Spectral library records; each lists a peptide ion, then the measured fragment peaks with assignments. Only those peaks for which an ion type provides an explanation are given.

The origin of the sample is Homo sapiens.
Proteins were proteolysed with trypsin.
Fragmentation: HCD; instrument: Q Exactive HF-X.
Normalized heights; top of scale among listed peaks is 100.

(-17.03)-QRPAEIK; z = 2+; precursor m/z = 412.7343
70.066   40 "imm(P)"
84.045   13 "a1"
84.081   36 "imm(K-NH3)"
86.097   100 "imm(L/I)"
101.071   13 "imm(Q)"
102.055   15 "imm(E)"
112.087   14 "imm(R-NH3)"
129.102   58 "y1-H2O"
130.086   29 "y1-NH3"
147.112   47 "y1"
260.196   29 "y2"
268.140   12 "b2"
365.191   4 "b3"
537.275   8 "a5"
565.272   51 "b5"
650.361   4 "a6"
660.346   18 "b6-H2O"
678.353   8 "b6"
Probability correct: 0.95

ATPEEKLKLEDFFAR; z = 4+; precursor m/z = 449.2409
145.097   85 "a2"
158.091   6 "y1-NH3"
173.092   49 "b2"
175.118   36 "y1"
246.156   34 "y2"
356.143   7 "int(PEE)"
371.226   8 "int(EKL)"
393.223   39 "y3"
500.269   7 "int(EEKL)"
513.272   6 "y8²⁺"
540.289   30 "y4"
541.289   100 "y13³⁺"
574.969   6 "y14³⁺"
597.320   6 "int(PEEKL)"
633.866   12 "y10²⁺"
655.319   31 "y5"
689.379   14 "y11-H2O²⁺"
698.382   22 "y11²⁺"
753.898   14 "y12-H2O²⁺"
762.905   23 "y12²⁺"
784.359   32 "y6"
897.443   25 "y7"
1025.545   17 "y8"
1138.615   8 "y9"
Probability correct: 0.99

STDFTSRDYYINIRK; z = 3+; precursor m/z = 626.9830
130.086   10 "y1-NH3"
136.076   54 "imm(Y)"
147.113   18 "y1"
161.092   48 "a2"
171.076   30 "b2-H2O"
189.087   39 "b2"
217.080   6 "int(TD)"
286.102   22 "b3-H2O"
304.112   18 "b3"
336.153   11 "int(FTS)"
485.282   22 "y7²⁺"
530.342   24 "y4"
643.425   19 "y5"
664.362   12 "y10²⁺"
706.369   5 "y11-NH3²⁺"
714.882   39 "y11²⁺"
779.399   5 "y12-H2O²⁺"
779.898   6 "y12-NH3²⁺"
788.415   53 "y12²⁺"
806.482   8 "y6"
836.921   5 "y13-H2O²⁺"
837.413   16 "y13-NH3²⁺"
845.928   100 "y13²⁺"
896.447   7 "y14²⁺"
910.372   5 "b8"
969.545   5 "y7"
1073.445   8 "b9"
1236.504   5 "b10"
Probability correct: 0.99

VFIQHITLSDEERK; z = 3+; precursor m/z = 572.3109
120.081   91 "imm(F)"
129.103   68 "y1-H2O"
130.087   10 "y1-NH3"
147.113   19 "y1"
183.113   4 "int(LS-H2O)"
187.145   13 "int(IT-CO)"
197.129   6 "int(IT-H2O)"
201.124   12 "int(LS)"
215.140   10 "int(IT)"
219.150   100 "a2"
223.156   13 "int(HI-CO)"
233.166   10 "int(FI-CO)"
242.150   12 "int(IQ)"
247.145   39 "b2"
251.151   17 "int(HI)"
261.160   6 "int(FI)"
266.124   5 "int(QH)"
303.215   8 "y2"
379.210   29 "int(IQH)"
382.183   10 "y6²⁺"
432.259   11 "y3"
490.262   5 "y12³⁺"
492.292   8 "int(IQHI)"
526.276   8 "int(FIQH)"
539.290   10 "y13³⁺"
561.300   15 "y4"
605.313   5 "y10-H2O²⁺"
614.322   44 "y10²⁺"
669.348   20 "y11-H2O²⁺"
669.842   25 "y11-NH3²⁺"
676.326   16 "y5"
678.353   13 "y11²⁺"
734.894   35 "y12²⁺"
763.359   38 "y6"
808.428   34 "y13²⁺"
839.476   5 "b7"
876.440   18 "y7"
977.495   54 "y8"
1090.584   20 "y9"
1227.627   12 "y10"
Probability correct: 0.99

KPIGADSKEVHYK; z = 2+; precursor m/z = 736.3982
110.072   68 "imm(H)"
129.102   84 "y1-H2O"
147.113   26 "y1"
183.150   51 "int(PI-CO)"
209.128   13 "b2-NH3"
211.145   13 "int(PI)"
226.155   46 "b2"
292.167   8 "y2-H2O"
301.126   15 "int(HY)"
310.176   72 "y2"
321.228   48 "b3-H2O"
339.241   35 "b3"
396.259   8 "b4"
447.233   34 "y3"
467.297   11 "b5"
546.301   18 "y4"
572.811   9 "b11-H2O²⁺"
581.809   25 "b11²⁺"
582.316   29 "b6"
623.828   12 "y11²⁺"
654.339   9 "b12-H2O²⁺"
654.833   16 "b12-NH3²⁺"
663.347   60 "b12²⁺"
672.351   100 "y12²⁺"
727.395   66 "prec-H2O²⁺"
727.894   100 "prec-NH3²⁺"
890.459   25 "y7"
1005.494   13 "y8"
1025.547   18 "b10"
1133.560   45 "y10"
1162.613   19 "b11"
1246.631   26 "y11"
1343.685   25 "y12"
Probability correct: 0.99